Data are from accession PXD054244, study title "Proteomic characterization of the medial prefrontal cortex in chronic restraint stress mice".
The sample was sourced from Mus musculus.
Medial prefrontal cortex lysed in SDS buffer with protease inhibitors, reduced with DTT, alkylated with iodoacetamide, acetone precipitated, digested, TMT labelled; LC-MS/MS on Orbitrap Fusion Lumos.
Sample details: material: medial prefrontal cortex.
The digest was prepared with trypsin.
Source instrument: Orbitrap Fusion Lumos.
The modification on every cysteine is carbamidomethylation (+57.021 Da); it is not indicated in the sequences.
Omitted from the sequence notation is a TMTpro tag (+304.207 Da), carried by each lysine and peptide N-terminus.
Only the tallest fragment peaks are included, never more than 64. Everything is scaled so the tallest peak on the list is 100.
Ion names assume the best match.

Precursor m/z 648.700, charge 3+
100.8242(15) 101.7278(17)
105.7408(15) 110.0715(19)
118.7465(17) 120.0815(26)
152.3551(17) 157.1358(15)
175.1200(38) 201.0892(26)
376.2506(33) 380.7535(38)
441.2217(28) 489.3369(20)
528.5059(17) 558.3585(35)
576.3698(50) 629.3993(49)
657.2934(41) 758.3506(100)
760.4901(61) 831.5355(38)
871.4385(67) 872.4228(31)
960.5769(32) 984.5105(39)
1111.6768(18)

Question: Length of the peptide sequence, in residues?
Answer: Residues: 15.

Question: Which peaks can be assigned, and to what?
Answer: {"175.1200": "y1", "441.2217": "y3", "657.2934": "y5", "758.3506": "y6", "871.4385": "y7", "984.5105": "y8", "376.2506": "b1", "489.3369": "b2", "576.3698": "b3", "760.4901": "b5", "831.5355": "b6", "960.5769": "b7", "558.3585": "b3-H2O", "629.3993": "b4-H2O", "201.0892": "AE internal", "110.0715": "immonium H"}

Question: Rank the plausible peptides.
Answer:
#1 ALSAIAELLTSEHER: 99%